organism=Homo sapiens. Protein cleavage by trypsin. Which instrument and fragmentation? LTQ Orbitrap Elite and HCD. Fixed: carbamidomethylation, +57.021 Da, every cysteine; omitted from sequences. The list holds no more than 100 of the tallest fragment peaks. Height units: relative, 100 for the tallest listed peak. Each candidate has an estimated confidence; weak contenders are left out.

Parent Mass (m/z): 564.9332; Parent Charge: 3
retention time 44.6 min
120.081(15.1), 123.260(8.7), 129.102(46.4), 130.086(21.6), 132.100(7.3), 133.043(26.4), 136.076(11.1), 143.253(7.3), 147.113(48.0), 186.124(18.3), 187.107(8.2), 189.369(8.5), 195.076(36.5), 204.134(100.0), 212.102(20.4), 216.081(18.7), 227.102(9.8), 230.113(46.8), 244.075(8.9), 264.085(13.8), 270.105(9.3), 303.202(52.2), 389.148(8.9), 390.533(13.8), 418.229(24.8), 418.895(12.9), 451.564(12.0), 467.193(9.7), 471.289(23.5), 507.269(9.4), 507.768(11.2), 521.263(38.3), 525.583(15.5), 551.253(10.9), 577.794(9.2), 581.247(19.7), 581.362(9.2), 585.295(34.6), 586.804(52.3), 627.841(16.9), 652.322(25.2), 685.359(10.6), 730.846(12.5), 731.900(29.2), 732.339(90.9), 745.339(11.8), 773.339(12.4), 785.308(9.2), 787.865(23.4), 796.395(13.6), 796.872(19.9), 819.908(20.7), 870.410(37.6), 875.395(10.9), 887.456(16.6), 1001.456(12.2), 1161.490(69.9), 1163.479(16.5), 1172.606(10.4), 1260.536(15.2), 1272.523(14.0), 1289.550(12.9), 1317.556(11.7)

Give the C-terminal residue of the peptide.
The residue is lysine (K).

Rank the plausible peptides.
#1 TQCMPREVCIDVGK 99%

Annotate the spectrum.
- y1-18, 129.102
- y1-17, 130.086
- immonium C(cam), 133.043
- y1, 147.113
- y2-18, 186.124
- y2-17, 187.107
- y2, 204.134
- b2-18, 212.102
- b2, 230.113
- y3, 303.202
- internal EVC, 389.148
- y4, 418.229
- y10-18^2+, 577.794
- y10^2+, 586.804
- y11^2+, 652.322
- y12^2+, 732.339
- b12^2+, 745.339
- y13-17^2+, 787.865
- y10, 1172.606